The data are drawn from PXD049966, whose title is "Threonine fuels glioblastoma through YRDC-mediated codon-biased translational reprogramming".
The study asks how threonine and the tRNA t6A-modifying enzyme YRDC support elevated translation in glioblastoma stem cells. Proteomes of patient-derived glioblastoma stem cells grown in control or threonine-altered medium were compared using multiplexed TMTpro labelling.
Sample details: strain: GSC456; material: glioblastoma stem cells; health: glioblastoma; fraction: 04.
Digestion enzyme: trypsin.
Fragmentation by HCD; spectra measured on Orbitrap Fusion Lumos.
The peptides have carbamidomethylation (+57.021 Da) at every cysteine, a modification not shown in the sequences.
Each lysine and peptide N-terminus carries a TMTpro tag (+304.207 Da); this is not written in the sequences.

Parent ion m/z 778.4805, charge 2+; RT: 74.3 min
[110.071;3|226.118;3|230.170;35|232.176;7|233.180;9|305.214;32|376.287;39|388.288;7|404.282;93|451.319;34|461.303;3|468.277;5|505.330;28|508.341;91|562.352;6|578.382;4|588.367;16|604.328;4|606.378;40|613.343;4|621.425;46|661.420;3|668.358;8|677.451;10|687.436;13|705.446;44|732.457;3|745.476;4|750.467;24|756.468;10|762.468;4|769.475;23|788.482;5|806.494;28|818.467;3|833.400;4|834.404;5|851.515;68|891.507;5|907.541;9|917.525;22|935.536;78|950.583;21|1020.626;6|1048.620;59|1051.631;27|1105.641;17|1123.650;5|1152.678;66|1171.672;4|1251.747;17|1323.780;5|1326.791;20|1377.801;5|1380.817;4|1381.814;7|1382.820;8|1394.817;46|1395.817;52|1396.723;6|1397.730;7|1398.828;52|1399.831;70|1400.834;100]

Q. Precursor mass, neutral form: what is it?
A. A neutral mass of 1554.946 Da follows from (m/z − 1.00728) × 2.

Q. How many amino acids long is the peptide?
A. Residues: 9.

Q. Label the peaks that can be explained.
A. y1 +K = 451.319; y2 +G = 508.341; y3 +I = 621.425; y4 +E = 750.467; y5 +T = 851.515; y6 +V = 950.583; y7 +T = 1051.631; y8 +T = 1152.678; b1 +V = 404.282; b2 +T = 505.330; b3 +T = 606.378; b4 +V = 705.446; b5 +T = 806.494; b6 +E = 935.536; b7 +I = 1048.620; b8 +G = 1105.641; y4-H2O = 732.457; b3-H2O = 588.367; b4-H2O = 687.436; b5-H2O = 788.482; b6-H2O = 917.525; a1 = 376.287; a3 = 578.382; a4 = 677.451; a6 = 907.541; a7 = 1020.626; p-H2O++ = 769.475; intact tag = 305.214

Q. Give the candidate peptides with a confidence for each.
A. VTTVTEIGK
Conf.: 0.99

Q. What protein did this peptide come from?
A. Coatomer subunit alpha (COPA, P53621), residues 1203 to 1211.

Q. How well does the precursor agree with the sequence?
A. From the calculated m/z, 778.4812, an error of -0.9 ppm follows.

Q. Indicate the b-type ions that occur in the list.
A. b1, b2, b3, b4, b5, b6, b7 and b8.